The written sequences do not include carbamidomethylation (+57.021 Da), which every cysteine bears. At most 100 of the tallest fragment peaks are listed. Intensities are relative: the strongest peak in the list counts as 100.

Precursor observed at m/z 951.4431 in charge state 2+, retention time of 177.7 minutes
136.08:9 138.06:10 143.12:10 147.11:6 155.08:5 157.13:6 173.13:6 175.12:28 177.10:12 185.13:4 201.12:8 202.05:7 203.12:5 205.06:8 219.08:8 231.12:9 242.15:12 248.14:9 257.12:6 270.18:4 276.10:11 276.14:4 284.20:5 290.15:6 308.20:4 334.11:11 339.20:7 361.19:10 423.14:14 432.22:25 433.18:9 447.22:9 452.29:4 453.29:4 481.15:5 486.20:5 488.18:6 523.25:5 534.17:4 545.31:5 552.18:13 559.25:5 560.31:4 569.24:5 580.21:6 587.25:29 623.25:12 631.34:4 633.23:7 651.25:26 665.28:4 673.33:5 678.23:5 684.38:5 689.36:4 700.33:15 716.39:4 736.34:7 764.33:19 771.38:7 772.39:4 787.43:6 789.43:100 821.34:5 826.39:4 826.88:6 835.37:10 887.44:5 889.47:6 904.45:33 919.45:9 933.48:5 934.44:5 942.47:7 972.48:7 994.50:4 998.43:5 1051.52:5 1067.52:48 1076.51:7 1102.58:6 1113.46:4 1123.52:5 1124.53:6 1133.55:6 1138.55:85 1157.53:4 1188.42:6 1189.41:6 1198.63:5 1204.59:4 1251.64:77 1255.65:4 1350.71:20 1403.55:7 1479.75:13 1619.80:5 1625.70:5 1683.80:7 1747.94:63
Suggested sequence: AM(ox)GM(ox)EVIAYDPFIAADR (99%)
PTMs: oxidation on M2 and oxidation on M4
Monoisotopic mass: 1900.8699 Da
Error: +0.9 ppm
Cleavages seen: 14 of 16
Precursor neutral mass: 1900.872 Da
Order taken from the database: A1-M2, P11-F12
Ion assignments:
136.08	Y immonium
155.08	b2-CH4SO
157.13	int. IA-CO
175.12	y1
185.13	int. IA
205.06	int. M(ox)G
219.08	b2
276.10	b3
284.20	int. VIA
290.15	y2
334.11	int. GM(ox)E
361.19	y3
423.14	b4
432.22	y4
433.18	int. GM(ox)EV
481.15	int. M(ox)GM(ox)E
488.18	b5-CH4SO
534.17	b5-H2O
545.31	y5
552.18	b5
587.25	b6-CH4SO
623.25	a6
633.23	b6-H2O
651.25	b6
700.33	b7-CH4SO
736.34	a7
764.33	b7
771.38	b8-CH4SO
772.39	y7-NH3
789.43	y7
835.37	b8
904.45	y8
919.45	parent-CH4SO^2
934.44	b9-CH4SO
998.43	b9
1067.52	y9
1113.46	b10
1138.55	y10
1251.64	y11
1350.71	y12
1479.75	y13
1619.80	y15-CH4SO
1683.80	y15

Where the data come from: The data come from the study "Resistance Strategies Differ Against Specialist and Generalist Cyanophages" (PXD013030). Conditions of this sample: organism: Synechococcus; treatment: cyanophage infection. Digest: trypsin. Fragment spectra were generated by HCD and measured on Q Exactive.